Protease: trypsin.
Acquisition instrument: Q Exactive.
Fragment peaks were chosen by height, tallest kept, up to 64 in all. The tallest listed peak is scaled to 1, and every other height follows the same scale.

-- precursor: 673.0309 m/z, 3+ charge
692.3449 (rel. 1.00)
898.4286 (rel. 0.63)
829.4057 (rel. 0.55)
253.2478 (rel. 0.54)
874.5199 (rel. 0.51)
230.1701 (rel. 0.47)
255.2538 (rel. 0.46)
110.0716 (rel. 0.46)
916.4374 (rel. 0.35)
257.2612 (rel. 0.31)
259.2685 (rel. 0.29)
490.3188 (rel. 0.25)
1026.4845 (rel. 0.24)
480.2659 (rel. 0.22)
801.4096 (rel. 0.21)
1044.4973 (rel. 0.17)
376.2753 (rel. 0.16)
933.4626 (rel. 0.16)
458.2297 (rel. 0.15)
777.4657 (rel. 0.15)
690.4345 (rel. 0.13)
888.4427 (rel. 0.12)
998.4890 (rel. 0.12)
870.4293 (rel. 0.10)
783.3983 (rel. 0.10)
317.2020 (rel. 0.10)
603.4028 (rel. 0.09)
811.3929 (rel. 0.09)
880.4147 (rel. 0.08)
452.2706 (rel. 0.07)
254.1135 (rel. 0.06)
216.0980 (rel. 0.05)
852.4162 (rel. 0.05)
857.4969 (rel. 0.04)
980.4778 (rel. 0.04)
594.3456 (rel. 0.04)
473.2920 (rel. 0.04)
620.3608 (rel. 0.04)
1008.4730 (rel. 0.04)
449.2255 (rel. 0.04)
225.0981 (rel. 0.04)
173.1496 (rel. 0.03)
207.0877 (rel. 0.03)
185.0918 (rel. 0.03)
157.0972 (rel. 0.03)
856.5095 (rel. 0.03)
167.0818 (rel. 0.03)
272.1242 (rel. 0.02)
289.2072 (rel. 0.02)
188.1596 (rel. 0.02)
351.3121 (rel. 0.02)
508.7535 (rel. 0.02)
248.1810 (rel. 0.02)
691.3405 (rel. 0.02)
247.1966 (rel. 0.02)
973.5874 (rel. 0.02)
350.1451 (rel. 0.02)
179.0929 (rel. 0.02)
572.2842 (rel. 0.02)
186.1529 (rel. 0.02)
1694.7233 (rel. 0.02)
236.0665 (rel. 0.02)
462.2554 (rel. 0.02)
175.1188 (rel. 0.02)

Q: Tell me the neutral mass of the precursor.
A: 2016.071 Da, obtained as 3 × (m/z − 1.00728).

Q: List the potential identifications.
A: (tmt)-SYPDHSQVPSSINK(tmt), probability 99%

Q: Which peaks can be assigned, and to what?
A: immonium H = 110.0716 | internal PS-CO = 157.0972 | internal PS-H2O = 167.0818 | internal PS = 185.0918 | internal HS-H2O = 207.0877 | internal SQ = 216.0980 | internal HS = 225.0981 | intact tag = 230.1701 | internal PSS-H2O = 254.1135 | internal PSS = 272.1242 | a1 = 289.2072 | b1 = 317.2020 | internal PDH = 350.1451 | y1 = 376.2753 | a2 = 452.2706 | b2-H2O = 462.2554 | y2-NH3 = 473.2920 | b2 = 480.2659 | y2 = 490.3188 | b8 2+ = 572.2842 | y3 = 603.4028 | y4 = 690.4345 | b4 = 692.3449 | y5 = 777.4657 | a5 = 801.4096 | b5-H2O = 811.3929 | b5 = 829.4057 | y6-H2O = 856.5095 | y6-NH3 = 857.4969 | y6 = 874.5199 | a6 = 888.4427 | b6-H2O = 898.4286 | b6 = 916.4374 | y7 = 973.5874 | b7-H2O = 1026.4845 | b7 = 1044.4973

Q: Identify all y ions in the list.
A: y1, y2, y3, y4, y5, y6 and y7.